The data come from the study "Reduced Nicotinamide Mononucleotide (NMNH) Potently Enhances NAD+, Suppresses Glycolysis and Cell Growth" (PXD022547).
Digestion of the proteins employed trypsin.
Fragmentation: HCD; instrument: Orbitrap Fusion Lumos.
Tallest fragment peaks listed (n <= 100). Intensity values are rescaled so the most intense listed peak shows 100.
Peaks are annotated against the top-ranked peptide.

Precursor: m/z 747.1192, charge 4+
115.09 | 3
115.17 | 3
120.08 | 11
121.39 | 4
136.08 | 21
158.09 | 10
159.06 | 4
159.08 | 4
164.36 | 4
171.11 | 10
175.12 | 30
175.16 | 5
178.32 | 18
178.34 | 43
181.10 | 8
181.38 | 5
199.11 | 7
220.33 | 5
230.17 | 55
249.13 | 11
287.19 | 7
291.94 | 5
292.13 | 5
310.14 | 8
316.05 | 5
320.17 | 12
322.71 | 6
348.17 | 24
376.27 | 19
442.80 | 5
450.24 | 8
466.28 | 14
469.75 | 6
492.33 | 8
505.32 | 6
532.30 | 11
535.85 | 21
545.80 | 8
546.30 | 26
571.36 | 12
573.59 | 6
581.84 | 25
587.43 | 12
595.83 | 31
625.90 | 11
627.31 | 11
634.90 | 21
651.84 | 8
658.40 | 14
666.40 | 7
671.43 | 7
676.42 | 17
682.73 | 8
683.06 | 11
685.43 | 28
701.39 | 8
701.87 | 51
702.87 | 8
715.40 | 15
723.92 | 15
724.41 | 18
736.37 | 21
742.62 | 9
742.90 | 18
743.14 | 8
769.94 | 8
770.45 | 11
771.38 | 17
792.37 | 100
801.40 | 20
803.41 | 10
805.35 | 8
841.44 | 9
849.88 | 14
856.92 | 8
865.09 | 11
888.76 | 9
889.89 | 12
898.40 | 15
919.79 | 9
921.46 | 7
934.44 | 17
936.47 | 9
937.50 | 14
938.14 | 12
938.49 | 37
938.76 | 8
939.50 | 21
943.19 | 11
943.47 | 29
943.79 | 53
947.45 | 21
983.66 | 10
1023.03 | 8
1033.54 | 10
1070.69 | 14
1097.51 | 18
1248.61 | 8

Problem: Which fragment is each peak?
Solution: 175.12 (y1), 450.24 (y4), 771.38 (y7), 934.44 (y8), 1097.51 (y9), 627.31 (y10^2), 792.37 (y13^2), 849.88 (y14^2), 898.40 (y15^2), 287.19 (b1), 466.28 (b5^2), 546.30 (b6^2), 595.83 (b7^2), 701.87 (b9^2), 865.09 (b19^3), 888.76 (b20^3), 158.09 (y1-NH3), 889.89 (y15-NH3^2), 936.47 (b13-NH3^2), 742.62 (precursor-H2O^4), 120.08 (imm F), 136.08 (imm Y), 230.17 (intact tag)

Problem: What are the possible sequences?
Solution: [+229.1629]-GTGK[+229.1629]EC[+57.0215]VPN[+0.9840]SNERYYGYTGAFR [98%]

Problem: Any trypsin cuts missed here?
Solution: 2: after K4 and R13.

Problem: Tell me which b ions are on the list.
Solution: b1, b5, b6, b7, b9, b19 and b20.